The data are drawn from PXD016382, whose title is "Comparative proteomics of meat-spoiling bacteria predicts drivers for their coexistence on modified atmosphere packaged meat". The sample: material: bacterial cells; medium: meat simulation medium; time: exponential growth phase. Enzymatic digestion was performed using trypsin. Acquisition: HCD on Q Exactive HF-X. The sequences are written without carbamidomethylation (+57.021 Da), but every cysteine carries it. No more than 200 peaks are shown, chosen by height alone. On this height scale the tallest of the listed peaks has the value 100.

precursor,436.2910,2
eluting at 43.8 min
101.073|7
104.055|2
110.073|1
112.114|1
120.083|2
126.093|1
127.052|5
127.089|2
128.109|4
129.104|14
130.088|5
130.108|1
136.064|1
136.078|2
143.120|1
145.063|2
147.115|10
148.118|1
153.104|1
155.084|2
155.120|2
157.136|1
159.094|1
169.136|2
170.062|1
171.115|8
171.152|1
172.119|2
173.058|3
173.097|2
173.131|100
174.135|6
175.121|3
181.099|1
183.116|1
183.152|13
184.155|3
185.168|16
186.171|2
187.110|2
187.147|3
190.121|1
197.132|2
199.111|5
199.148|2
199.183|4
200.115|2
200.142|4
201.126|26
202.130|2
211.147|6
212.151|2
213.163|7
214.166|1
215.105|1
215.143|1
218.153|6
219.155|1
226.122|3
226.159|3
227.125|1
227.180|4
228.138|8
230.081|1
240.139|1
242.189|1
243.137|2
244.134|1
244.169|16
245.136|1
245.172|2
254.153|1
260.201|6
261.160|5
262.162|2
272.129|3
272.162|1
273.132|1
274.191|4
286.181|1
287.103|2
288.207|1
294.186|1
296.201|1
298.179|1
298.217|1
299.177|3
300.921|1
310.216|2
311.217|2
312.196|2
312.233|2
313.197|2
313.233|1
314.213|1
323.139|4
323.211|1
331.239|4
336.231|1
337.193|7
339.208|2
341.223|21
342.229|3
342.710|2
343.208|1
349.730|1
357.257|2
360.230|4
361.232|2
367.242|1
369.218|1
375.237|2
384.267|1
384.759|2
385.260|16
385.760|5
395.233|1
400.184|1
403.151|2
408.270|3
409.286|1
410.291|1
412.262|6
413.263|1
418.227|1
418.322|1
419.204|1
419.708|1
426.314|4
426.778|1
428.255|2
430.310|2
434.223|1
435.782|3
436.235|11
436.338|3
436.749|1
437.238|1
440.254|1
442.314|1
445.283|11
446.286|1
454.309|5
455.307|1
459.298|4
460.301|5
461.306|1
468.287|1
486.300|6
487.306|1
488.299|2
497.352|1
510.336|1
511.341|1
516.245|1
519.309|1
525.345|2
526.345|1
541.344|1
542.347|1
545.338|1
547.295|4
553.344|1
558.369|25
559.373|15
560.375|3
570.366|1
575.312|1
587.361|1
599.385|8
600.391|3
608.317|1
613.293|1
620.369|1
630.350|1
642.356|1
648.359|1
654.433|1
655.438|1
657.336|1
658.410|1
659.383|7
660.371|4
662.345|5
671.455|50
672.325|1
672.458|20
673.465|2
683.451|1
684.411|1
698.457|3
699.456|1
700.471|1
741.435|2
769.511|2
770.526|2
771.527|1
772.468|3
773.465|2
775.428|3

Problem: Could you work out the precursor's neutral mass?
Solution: 870.567 Da; that is (m/z − 1.00728) times 2.

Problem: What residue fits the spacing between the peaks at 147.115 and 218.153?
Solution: The gap is 71.038, which matches alanine (A), residue mass 71.037.

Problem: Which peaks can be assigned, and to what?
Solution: 147.115 = y1 +K | 218.153 = y2 +A | 331.239 = y3 +I | 445.283 = y4 +N | 558.369 = y5 +I | 671.455 = y6 +I | 336.231 = y6(2+) | 770.526 = y7 +V | 201.126 = b2 +TV | 314.213 = b3 +I | 541.344 = b5 +IN | 654.433 = b6 +I | 129.104 = y1-H2O | 130.088 = y1-NH3 | 200.142 = y2-H2O | 428.255 = y4-NH3 | 183.116 = b2-H2O | 296.201 = b3-H2O | 409.286 = b4-H2O | 173.131 = a2 | 185.168 = int. VI-CO | 199.183 = int. II-CO | 213.163 = int. VI | 227.180 = int. II | 228.138 = int. IN | 299.177 = int. NIA | 341.223 = int. IIN | 412.262 = int. INIA | 454.309 = int. IINI | 130.108 = y1-H2O M+1 | 148.118 = y1 M+1 | 174.135 = a2 M+1 | 186.171 = int. VI-CO M+1 | 202.130 = b2 M+1 | 214.166 = int. VI M+1 | 219.155 = y2 M+1 | 342.229 = int. IIN M+1 | 413.263 = int. INIA M+1 | 446.286 = y4 M+1 | 542.347 = b5 M+1 | 559.373 = y5 M+1 | 560.375 = y5 M+2 | 672.458 = y6 M+1 | 673.465 = y6 M+2 | 771.527 = y7 M+1

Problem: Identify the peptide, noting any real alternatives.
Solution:
1) TVIINIAK	99%
Probably mixed in: GDVIELPK/2 at m/z 435.76, with 173.058 = b2 | 244.169 = y2 | 272.129 = b3 | 357.257 = y3 | 486.300 = y4 | 599.385 = y5 | 698.457 = y6